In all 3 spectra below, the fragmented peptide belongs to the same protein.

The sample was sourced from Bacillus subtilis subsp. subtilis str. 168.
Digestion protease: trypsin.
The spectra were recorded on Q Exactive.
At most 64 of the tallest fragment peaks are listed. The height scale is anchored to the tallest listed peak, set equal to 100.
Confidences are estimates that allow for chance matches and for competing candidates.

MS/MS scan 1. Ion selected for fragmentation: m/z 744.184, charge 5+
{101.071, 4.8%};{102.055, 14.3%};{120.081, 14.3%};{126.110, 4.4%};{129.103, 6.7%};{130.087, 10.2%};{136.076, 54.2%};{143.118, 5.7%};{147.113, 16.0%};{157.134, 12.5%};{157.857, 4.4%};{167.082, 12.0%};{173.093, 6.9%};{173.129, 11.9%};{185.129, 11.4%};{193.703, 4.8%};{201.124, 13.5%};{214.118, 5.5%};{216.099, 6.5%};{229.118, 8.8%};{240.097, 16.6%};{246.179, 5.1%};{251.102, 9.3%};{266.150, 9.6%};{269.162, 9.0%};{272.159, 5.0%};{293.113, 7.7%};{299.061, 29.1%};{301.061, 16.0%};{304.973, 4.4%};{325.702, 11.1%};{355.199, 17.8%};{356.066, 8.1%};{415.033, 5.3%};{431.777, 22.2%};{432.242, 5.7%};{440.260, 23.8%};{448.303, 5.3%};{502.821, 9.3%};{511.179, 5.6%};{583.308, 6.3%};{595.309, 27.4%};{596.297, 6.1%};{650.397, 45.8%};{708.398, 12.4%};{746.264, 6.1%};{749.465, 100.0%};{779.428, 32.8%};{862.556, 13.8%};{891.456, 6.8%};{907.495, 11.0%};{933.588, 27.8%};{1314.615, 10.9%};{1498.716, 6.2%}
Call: RSPVPIVLAASVEEQEETPSVAIDYEQAIYDAVK (0.99)
Fragment annotation:
101.071  imm. Q
102.055  imm. E
129.103  y_1-H2O
130.087  y_1-NH3
136.076  imm. Y
147.113  y_1
157.134  internal LA-CO
185.129  internal LA
201.124  internal VE-CO
229.118  internal VE
246.179  y_2
269.162  b_5^2
293.113  internal YE
325.702  b_6^2
355.199  internal PSVA
431.777  b_8^2
432.242  y_4
440.260  b_4
502.821  b_10^2
583.308  internal PSVAID
595.309  y_5
650.397  b_6
708.398  y_6
749.465  b_7
779.428  y_7
862.556  b_8
891.456  y_16^2
907.495  y_8
933.588  b_9
1314.615  y_11
1498.716  y_13

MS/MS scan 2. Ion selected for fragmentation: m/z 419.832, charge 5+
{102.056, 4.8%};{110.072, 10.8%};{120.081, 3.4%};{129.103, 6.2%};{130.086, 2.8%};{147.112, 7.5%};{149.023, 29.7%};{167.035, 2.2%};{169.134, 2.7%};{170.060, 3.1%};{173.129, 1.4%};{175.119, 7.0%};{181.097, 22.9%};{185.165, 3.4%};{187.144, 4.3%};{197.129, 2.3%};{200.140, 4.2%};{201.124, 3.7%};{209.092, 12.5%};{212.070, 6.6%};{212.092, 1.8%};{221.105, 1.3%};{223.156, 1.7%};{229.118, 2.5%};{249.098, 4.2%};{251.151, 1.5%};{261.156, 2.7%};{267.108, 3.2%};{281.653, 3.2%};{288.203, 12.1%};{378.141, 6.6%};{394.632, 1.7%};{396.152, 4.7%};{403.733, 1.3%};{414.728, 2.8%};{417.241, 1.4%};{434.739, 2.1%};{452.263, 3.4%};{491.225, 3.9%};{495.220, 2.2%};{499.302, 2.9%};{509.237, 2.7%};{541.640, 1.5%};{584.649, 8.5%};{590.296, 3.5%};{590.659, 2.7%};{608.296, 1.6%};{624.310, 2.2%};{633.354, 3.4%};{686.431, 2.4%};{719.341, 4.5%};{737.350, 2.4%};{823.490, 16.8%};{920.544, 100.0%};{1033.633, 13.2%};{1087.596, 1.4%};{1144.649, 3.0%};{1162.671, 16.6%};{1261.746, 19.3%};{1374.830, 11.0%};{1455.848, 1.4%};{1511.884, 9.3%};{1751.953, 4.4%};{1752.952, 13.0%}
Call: EPVEEHIVELPHRIELR (0.99)
Fragment annotation:
102.056  a_1
110.072  imm. H
169.134  internal PV-CO
175.119  y_1
197.129  internal PV
201.124  internal VE-CO
209.092  b_2-H2O
223.156  internal HI-CO
229.118  internal VE
249.098  internal EH-H2O
251.151  internal HI
267.108  internal EH
288.203  y_2
378.141  internal EEH-H2O
396.152  internal EEH
403.733  y_6-NH3^2
417.241  y_3
452.263  y_7-NH3^2
495.220  internal VEEH
509.237  internal EEHI
590.659  y_14^3
686.431  y_5
823.490  y_6
920.544  y_7
1033.633  y_8
1144.649  y_9-H2O
1162.671  y_9
1261.746  y_10
1374.830  y_11
1511.884  y_12
1751.953  y_14-H2O
1752.952  y_14-NH3

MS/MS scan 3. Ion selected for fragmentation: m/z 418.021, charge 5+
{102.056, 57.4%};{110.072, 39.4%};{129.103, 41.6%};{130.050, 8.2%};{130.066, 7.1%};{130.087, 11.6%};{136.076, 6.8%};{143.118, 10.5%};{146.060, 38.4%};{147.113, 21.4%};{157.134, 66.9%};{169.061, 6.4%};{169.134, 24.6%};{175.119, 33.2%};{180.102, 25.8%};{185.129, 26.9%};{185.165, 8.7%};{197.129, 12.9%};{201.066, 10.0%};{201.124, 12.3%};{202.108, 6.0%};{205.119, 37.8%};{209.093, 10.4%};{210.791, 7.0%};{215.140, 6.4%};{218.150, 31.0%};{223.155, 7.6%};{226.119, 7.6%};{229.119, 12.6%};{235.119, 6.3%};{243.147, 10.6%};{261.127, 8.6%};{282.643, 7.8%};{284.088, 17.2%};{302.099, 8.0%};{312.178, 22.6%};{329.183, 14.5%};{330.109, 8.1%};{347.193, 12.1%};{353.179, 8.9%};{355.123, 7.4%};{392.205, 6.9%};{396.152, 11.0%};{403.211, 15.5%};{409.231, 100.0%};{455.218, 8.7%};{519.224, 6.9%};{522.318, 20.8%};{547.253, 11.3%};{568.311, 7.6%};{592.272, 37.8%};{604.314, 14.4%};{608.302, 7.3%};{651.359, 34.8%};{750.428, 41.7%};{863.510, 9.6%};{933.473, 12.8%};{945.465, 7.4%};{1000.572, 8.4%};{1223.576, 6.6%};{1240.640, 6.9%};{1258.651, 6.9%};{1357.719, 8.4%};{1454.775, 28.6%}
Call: LM[Oxidation]NKEPVEEHIVELPHR (0.99)
Fragment annotation:
102.056  imm. E
110.072  imm. H
175.119  y_1
197.129  b_2-CH4SO
205.119  y_3^2
261.127  b_2
312.178  y_2
392.205  y_3-NH3
396.152  internal EEH
409.231  y_3
455.218  internal EPVE
519.224  internal M[Oxidation]NKE
522.318  y_4
568.311  b_5-CH4SO
592.272  internal PVEEH
651.359  y_5
750.428  y_6
863.510  y_7
1000.572  y_8
1223.576  b_10
1240.640  y_10-H2O
1258.651  y_10
1357.719  y_11
1454.775  y_12

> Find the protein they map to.
Catabolite control protein A (ccpA, P25144).

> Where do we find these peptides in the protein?
RSPVPIVLAASVEEQEETPSVAIDYEQAIYDAVK (138-171), LMNKEPVEEHIVELPHR (309-325), EPVEEHIVELPHRIELR (313-329).

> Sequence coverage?
They account for 55 of the protein's 334 residues (16%).